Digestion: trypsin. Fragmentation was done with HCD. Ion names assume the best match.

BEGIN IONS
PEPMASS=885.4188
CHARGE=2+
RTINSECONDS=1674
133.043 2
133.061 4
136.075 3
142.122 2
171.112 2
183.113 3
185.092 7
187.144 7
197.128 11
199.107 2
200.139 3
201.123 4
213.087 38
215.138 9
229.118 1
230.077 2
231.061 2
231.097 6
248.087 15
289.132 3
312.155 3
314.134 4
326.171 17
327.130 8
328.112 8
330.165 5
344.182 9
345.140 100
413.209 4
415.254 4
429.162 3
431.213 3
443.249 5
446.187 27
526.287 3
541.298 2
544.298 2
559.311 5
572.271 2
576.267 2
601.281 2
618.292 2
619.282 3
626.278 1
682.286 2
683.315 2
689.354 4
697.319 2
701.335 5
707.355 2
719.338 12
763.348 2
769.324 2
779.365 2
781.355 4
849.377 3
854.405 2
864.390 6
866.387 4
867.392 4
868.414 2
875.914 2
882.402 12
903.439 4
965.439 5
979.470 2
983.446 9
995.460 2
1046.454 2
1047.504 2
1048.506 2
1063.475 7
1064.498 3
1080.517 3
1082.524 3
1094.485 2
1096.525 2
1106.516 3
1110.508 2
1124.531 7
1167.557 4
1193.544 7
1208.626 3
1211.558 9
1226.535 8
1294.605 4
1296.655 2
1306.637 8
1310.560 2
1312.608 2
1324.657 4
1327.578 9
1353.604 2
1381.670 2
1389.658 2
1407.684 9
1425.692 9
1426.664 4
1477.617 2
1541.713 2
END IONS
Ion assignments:
y1: 133.061
y2: 248.087
y3: 345.140
y4: 446.187
y8: 903.439
y9: 1063.475
y10: 1226.535
y11: 1327.578
y12: 1426.664
b2: 215.138
b3: 344.182
b4: 443.249
b5: 544.298
b6: 707.355
b7: 867.392
b9: 1124.531
b10: 1211.558
b11: 1324.657
b12: 1425.692
y2-18: 230.077
y2-17: 231.061
y3-18: 327.130
y3-17: 328.112
y4-17: 429.162
y9-17: 1046.454
y11-17: 1310.560
b2-18: 197.128
b3-18: 326.171
b5-18: 526.287
b6-18: 689.354
b7-18: 849.377
b9-18: 1106.516
b10-18: 1193.544
b11-18: 1306.637
b12-18: 1407.684
a2: 187.144
a4: 415.254
a11: 1296.655
int TP-28: 171.112
int VT-18: 183.113
int PD-28: 185.092
int TP: 199.107
int VT: 201.123
int PD: 213.087
int EV: 229.118
int TE: 231.097
int C[Carbamidomethyl]K: 289.132
int TEV-18: 312.155
int TPD: 314.134
int TEV: 330.165
int TEVT: 431.213
imm. C(cam): 133.043
imm. Y: 136.075
Possible peptides:
1. ITEVTYC[Carbamidomethyl]KESITPDN [99%]
Monoisotopic mass: 1768.8189 Da | Matched intensity: 74% | Bond coverage: 12 of 14 | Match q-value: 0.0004 | Cleavage: one end was not made by the enzyme